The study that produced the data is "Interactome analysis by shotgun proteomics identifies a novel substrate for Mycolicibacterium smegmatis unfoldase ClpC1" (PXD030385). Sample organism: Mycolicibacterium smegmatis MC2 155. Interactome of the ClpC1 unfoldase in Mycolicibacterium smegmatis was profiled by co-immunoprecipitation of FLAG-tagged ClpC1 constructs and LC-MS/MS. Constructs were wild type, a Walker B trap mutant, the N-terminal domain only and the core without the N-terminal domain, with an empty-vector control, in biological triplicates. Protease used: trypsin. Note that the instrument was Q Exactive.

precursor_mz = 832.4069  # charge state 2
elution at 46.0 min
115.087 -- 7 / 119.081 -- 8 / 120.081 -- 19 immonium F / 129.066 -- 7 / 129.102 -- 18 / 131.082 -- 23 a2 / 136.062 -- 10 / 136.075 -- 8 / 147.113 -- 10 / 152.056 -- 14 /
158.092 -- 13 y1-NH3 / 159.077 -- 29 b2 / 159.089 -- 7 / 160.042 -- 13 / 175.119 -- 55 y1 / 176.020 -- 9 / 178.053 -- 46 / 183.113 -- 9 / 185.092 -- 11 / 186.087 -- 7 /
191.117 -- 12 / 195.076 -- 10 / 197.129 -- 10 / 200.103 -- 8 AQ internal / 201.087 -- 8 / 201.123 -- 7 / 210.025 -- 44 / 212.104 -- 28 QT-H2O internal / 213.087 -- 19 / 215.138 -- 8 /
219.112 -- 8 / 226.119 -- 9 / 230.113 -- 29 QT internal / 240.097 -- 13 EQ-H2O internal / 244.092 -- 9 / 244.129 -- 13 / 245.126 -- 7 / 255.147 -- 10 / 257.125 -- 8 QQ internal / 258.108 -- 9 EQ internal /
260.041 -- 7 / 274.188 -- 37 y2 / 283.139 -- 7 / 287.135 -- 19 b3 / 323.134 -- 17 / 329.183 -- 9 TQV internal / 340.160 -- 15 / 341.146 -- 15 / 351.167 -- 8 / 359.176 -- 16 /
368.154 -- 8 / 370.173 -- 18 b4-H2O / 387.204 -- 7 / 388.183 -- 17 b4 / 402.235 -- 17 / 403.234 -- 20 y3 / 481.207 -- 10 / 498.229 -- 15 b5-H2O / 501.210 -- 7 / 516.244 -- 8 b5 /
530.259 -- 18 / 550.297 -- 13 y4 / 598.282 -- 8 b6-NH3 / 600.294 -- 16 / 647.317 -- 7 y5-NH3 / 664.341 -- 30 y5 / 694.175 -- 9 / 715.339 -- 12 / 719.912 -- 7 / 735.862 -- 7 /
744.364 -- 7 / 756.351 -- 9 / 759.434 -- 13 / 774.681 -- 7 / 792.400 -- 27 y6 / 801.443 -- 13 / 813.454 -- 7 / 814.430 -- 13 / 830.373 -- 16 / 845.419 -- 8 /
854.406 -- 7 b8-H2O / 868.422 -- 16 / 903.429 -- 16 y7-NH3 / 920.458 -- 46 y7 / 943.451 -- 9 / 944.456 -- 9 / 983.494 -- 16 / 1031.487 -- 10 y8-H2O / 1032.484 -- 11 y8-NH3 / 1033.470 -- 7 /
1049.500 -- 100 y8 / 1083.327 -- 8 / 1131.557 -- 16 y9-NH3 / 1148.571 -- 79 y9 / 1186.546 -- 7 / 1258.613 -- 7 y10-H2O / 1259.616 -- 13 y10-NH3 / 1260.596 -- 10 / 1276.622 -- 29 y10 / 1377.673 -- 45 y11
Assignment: SAQTQVEQQNFEVR - confident
Modifications: none; Elemental formula: C69H110N22O26; Explained intensity: 53%; Bond coverage: 12 of 13; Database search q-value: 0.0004; Observed mass: 1662.799 Da; Order not fixed by the main ion series: S1-A2